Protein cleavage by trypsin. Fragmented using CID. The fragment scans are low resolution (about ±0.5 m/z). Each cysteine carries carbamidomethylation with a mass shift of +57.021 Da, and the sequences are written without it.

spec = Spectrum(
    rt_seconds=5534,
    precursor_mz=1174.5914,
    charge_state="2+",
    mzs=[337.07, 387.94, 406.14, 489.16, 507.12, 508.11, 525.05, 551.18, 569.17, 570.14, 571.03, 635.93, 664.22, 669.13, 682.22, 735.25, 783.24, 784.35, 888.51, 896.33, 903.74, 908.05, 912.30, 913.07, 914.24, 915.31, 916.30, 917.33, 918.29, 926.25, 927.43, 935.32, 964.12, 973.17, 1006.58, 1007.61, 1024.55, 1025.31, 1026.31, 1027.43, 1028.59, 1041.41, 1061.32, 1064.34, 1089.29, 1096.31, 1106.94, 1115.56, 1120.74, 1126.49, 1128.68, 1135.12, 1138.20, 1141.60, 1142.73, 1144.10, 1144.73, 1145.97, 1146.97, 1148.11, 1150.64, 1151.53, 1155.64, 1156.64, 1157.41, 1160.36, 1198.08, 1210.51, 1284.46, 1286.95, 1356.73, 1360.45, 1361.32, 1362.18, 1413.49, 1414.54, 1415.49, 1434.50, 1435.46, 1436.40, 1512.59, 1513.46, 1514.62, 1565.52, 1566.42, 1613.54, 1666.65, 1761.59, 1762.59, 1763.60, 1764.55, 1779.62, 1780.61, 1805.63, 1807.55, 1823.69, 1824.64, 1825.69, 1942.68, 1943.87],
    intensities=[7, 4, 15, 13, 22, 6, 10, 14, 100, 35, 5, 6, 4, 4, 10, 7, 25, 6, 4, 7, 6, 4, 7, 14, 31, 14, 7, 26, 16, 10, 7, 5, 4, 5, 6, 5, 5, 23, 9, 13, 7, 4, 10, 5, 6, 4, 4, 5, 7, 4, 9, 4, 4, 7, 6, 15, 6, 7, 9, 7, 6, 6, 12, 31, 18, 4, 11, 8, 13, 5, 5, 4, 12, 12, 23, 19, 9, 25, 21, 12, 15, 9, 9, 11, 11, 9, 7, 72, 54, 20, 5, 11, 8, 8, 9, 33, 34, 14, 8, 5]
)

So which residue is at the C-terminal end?
Lysine (K)

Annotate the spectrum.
{"y4": 406.14, "y5": 569.17, "y6": 682.22, "y7": 783.24, "y8": 914.24, "y9": 1027.43, "y11": 1284.46, "y12": 1413.49, "y13": 1512.59, "y14": 1613.54, "y16": 1823.69, "y16++": 912.30, "y18++": 1006.58, "b3": 337.07, "b5": 525.05, "b7": 735.25, "b9": 935.32, "b10": 1064.34, "b13": 1434.50, "b14": 1565.52, "b15": 1666.65, "b16": 1779.62, "b17": 1942.68, "y5-H2O": 551.18, "y6-H2O": 664.22, "y8-H2O": 896.33, "y19-H2O++": 1061.32, "b5-H2O": 507.12, "b9-H2O": 917.33, "y5 isotope": 570.14, "y7 isotope": 784.35, "y8 isotope": 915.31, "y9 isotope": 1028.59, "y12 isotope": 1414.54, "b13 isotope": 1435.46, "y13 isotope": 1513.46, "b14 isotope": 1566.42, "b16 isotope": 1780.61, "y16 isotope": 1824.64, "b17 isotope": 1943.87}

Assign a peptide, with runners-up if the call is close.
[-17.0265]-QPQSTPLTVEEQIMTIYTGTK
Posterior probability: 0.99

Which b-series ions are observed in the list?
b3, b5, b7, b9, b10, b13, b14, b15, b16 and b17.

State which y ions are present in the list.
y4, y5, y6, y7, y8, y9, y11, y12, y13, y14, y16 and y18.

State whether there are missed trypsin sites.
Missed cleavages: none.